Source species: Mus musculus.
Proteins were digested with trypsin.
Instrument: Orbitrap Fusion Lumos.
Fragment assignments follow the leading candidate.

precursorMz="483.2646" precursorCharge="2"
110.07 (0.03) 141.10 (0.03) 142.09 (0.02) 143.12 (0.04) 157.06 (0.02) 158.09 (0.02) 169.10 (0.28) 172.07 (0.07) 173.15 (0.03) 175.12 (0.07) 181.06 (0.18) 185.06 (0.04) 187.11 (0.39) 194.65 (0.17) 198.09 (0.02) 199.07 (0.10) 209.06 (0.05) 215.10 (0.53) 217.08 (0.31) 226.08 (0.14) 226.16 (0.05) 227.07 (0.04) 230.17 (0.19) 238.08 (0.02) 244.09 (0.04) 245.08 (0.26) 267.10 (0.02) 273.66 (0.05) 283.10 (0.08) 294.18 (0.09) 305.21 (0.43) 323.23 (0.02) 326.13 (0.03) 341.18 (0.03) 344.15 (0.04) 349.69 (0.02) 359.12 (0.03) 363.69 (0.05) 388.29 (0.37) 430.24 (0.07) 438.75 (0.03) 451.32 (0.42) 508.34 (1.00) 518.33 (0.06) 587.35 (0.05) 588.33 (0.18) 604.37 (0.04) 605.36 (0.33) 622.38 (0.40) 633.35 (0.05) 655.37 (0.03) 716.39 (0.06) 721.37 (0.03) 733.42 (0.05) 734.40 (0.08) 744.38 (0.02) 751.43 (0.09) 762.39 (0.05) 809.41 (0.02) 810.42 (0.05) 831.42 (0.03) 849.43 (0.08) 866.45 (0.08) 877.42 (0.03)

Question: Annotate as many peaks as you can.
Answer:
* 451.32 = y1 +K[+304.2071]
* 508.34 = y2 +G
* 622.38 = y4 +GG
* 751.43 = y5 +E
* 215.10 = b2 +[+42.0106]-AT
* 344.15 = b3 +E
* 604.37 = y4-H2O
* 605.36 = y4-NH3
* 733.42 = y5-H2O
* 734.40 = y5-NH3
* 326.13 = b3-H2O
* 187.11 = a2
* 172.07 = int GGG
* 226.08 = int EGG-H2O
* 244.09 = int EGG
* 305.21 = tag ion

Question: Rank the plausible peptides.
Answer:
1. [+42.0106]-ATEGGGK[+304.2071], 90%

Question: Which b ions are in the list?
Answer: b2 and b3.

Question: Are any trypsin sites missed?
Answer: No.

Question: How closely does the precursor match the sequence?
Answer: The calculated m/z is 483.2648, so the error is -0.4 ppm.